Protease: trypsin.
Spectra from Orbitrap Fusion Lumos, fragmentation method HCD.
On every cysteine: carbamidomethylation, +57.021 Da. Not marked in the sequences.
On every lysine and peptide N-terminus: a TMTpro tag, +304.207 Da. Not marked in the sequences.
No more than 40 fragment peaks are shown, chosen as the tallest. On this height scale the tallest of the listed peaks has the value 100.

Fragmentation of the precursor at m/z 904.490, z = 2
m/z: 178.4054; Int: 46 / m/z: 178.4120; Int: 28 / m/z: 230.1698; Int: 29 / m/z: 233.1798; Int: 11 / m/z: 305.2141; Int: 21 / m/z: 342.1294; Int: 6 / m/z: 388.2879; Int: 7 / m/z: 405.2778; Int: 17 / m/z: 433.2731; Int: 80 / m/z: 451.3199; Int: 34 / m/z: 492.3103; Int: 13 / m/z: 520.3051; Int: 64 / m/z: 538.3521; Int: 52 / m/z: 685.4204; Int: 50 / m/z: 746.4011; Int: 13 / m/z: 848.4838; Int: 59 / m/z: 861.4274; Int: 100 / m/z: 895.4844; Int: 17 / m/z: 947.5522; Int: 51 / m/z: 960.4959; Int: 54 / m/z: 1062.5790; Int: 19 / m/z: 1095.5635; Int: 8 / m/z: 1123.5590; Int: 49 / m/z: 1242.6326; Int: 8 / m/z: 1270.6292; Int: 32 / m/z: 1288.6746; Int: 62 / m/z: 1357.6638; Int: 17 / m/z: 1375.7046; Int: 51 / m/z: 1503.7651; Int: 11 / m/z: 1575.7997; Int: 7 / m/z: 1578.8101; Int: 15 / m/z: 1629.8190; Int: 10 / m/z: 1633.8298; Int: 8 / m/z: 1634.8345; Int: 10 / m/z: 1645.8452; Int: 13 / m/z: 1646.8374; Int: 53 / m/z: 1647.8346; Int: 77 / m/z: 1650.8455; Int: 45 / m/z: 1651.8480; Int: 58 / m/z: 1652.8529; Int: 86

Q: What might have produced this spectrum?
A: QSPEDVYFSK (confidence 0.99)

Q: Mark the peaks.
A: 861.4274: b5, 433.2731: b1, 520.3051: b2, 1288.6746: y8, 848.4838: y4, 960.4959: b6, 538.3521: y2, 1375.7046: y9, 947.5522: y5, 685.4204: y3, 1123.5590: b7, 451.3199: y1, 1270.6292: b8, 305.2141: tag ion, 1062.5790: y6, 405.2778: a1, 895.4844: parent-H2O²⁺, 1357.6638: b9, 746.4011: b4, 492.3103: a2, 1242.6326: a8, 1095.5635: a7, 342.1294: internal PED

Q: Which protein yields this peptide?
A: Ephrin type-A receptor 2 (EPHA2, P29317), residues 569 to 578.

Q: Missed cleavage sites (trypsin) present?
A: Missed sites: 0.

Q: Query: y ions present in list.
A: y1, y2, y3, y4, y5, y6, y8 and y9.